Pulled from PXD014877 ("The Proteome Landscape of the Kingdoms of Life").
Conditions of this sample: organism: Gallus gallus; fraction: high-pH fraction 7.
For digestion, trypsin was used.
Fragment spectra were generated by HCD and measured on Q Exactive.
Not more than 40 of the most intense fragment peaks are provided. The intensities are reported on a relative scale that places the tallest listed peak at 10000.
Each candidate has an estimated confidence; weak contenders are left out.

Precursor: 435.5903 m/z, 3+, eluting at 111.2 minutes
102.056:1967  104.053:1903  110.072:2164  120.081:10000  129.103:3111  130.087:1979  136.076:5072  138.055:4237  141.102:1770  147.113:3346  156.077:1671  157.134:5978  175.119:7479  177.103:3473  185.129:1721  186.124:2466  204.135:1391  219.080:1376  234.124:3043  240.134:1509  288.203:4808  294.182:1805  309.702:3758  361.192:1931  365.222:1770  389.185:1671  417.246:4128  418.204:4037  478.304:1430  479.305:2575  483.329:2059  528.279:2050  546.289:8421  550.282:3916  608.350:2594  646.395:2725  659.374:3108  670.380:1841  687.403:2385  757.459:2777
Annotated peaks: 175.119 y1 +R; 288.203 y2 +L; 417.246 y3 +E; 546.289 y4 +E; 659.374 y5 +L; 185.129 b2 +LA; 483.329 b4 +K[Carbamidomethyl]L; 646.395 b5 +Y; 528.279 y4-18; 157.134 a2; 102.056 imm(E); 136.076 imm(Y)
Rank 1: LAK[Carbamidomethyl]LYLEELR
Confidence in the match: 0.70
Observed mass: 1303.749 Da